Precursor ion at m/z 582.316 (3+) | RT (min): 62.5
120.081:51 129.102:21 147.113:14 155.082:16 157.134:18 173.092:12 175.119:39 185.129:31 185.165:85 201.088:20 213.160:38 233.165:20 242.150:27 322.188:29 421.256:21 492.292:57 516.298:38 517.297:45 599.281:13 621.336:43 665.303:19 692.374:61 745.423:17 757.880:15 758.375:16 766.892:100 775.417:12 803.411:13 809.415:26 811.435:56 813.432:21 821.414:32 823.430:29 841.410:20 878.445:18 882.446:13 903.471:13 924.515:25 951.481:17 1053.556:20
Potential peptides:
1) VLSRPEELEAEAVFR | very high
Modifications: none | Elemental formula: C77H125N21O25 | Matched intensity: 65% | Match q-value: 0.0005 | From protein: Dihydropyrimidinase-related protein 3 (Dpysl3, Q62188) | Location: 224-238 | Taxon: Mus musculus | Precursor neutral mass: 1743.926 Da | Termini: one end was not made by the enzyme | Order not shown by the fragments: S3-E7
Assigned peaks:
Imm-F: 120.081
internal EA-CO: 173.092
y(1): 175.119
a(2): 185.165
internal EA: 201.088
b(2): 213.160
y(2): 322.188
y(3): 421.256
y(4): 492.292
y(5): 621.336
y(6): 692.374
y(13)-H2O^2: 757.880
y(13)-NH3^2: 758.375
y(13)^2: 766.892
y(7)-H2O: 803.411
b(7): 811.435
y(7): 821.414
y(14)^2: 823.430
b(8): 924.515
b(9): 1053.556

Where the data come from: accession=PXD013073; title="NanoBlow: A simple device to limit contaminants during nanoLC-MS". The sample originates from Mus musculus. Conditions of this sample: material: brain tryptic digest; dose: 100 ng peptide injected. Proteolysis: trypsin. Data were collected with HCD fragmentation on Q Exactive.